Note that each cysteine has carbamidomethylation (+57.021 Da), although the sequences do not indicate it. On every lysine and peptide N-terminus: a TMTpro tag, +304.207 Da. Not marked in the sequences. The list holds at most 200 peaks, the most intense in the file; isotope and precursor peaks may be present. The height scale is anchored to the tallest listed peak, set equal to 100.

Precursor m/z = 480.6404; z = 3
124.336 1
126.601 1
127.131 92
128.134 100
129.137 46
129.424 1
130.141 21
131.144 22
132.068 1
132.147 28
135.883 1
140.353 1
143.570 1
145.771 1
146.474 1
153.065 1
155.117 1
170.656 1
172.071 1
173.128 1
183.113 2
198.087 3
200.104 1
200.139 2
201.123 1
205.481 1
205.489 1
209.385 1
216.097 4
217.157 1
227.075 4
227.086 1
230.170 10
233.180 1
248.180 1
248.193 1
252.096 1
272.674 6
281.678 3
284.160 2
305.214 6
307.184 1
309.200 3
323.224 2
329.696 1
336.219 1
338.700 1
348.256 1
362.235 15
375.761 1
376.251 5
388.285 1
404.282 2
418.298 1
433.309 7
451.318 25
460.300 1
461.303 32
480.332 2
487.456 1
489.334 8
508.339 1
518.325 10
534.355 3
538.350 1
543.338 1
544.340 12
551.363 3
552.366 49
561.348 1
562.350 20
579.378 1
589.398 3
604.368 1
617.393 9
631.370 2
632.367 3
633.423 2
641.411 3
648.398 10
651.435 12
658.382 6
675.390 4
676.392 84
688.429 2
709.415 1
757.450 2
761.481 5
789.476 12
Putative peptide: GVTNIVTK, 0.99
Chemical formula: C52[13C]14H116N12[15N]4O18
Calculated monoisotopic mass: 1438.9005 Da
Mass error: -0.8 ppm
Explained intensity: 84%
Bonds covered: 7 of 7
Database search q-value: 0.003
Precursor neutral mass: 1438.899 Da
Order not fixed by the main ion series: none
Explained peaks:
451.318: y1
552.366: y2
651.435: y3
362.235: b1
461.303: b2
562.350: b3
676.392: b4
789.476: b5
633.423: y3-H2O
544.340: b3-H2O
658.382: b4-H2O
433.309: a2
534.355: a3
648.398: a4
761.481: a5
173.128: internal VT-CO
183.113: internal VT-H2O
198.087: internal TN-H2O
201.123: internal VT
216.097: internal TN
305.214: intact tag
127.131: reporter
128.134: reporter
129.137: reporter
130.141: reporter
131.144: reporter
132.147: reporter

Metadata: Protease used: trypsin. Instrument used: Orbitrap Exploris 480. Where isotope peaks gave a fragment's charge, it was converted to its singly charged m/z.